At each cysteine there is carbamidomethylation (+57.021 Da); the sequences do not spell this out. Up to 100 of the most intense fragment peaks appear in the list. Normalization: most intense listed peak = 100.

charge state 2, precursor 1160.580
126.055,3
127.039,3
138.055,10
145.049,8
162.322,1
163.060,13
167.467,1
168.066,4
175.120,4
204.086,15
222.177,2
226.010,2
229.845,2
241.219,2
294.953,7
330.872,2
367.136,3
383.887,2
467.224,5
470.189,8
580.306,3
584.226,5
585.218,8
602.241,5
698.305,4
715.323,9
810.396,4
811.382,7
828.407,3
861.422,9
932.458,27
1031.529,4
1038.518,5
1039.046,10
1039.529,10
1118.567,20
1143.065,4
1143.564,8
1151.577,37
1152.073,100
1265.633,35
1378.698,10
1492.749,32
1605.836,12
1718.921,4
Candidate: QDKDDIINIFSVASGHLYER
Probability: 99%
Next best: none
Mods: none | Calculated monoisotopic mass: 2319.1495 Da | Bonds covered: 13 of 19 | Taxon: Homo sapiens | Precursor neutral mass: 2319.145 Da | Order not shown by the fragments: Q1-D2, K3-D5, S14-H16, Y18-E19
Peaks accounted for: 175.120 -> y1 | 467.224 -> y3 | 580.306 -> y4 | 861.422 -> y7 | 932.458 -> y8 | 1031.529 -> y9 | 1118.567 -> y10 | 1265.633 -> y11 | 1378.698 -> y12 | 1492.749 -> y13 | 1605.836 -> y14 | 1718.921 -> y15 | 1039.046 -> y18^2 | 602.241 -> b5 | 715.323 -> b6 | 828.407 -> b7 | 470.189 -> b4-NH3 | 584.226 -> b5-H2O | 585.218 -> b5-NH3 | 698.305 -> b6-NH3 | 810.396 -> b7-H2O | 811.382 -> b7-NH3 | 1038.518 -> b9-NH3 | 1151.577 -> p-H2O^2 | 1152.073 -> p-NH3^2

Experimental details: The sample under study is from Homo sapiens. Digestion enzyme: trypsin. The spectra were recorded with HCD fragmentation.